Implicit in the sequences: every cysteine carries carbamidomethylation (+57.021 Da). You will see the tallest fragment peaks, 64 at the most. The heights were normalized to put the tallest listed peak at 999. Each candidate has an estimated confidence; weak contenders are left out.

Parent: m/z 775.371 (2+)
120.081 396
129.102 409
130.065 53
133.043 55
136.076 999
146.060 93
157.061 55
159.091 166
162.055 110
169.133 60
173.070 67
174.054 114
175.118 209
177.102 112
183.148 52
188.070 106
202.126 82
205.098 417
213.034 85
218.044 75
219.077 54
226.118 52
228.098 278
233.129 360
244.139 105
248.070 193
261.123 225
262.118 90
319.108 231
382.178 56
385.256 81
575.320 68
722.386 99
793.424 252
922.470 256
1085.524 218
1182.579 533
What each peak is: y1 = 175.118, y5 = 575.320, y6 = 722.386, y7 = 793.424, y8 = 922.470, y9 = 1085.524, y10 = 1182.579, b2 = 205.098, a2 = 177.102, internal YP-CO = 233.129, internal YP = 261.123, immonium F = 120.081, immonium Y = 136.076
Ranking:
1. GFYPYEAFVEATR (confidence 0.99)
Formula: C74H100N16O21
Calculated monoisotopic mass: 1548.7249 Da
Bond coverage: 8 of 12
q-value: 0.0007
Neutral mass: 1548.727 Da
Order taken from the database: G1-F2, V9-T12

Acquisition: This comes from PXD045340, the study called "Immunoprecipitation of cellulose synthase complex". Organism(s): Arabidopsis thaliana. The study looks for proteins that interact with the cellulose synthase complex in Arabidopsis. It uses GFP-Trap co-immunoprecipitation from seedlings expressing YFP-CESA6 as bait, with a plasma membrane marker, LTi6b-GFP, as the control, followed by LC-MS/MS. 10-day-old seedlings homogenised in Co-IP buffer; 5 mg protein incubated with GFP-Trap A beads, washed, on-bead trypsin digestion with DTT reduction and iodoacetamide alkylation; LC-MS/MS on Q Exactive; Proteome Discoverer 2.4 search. Sample conditions: material: seedlings; genotype: expressing LTi6b-GFP; treatment: control bait LTi6b-GFP; time: 10 days old; extract: GFP-Trap immunoprecipitation, on-bead trypsin digest. The peptides result from digestion with trypsin. Spectra were acquired by HCD fragmentation; the instrument was Q Exactive.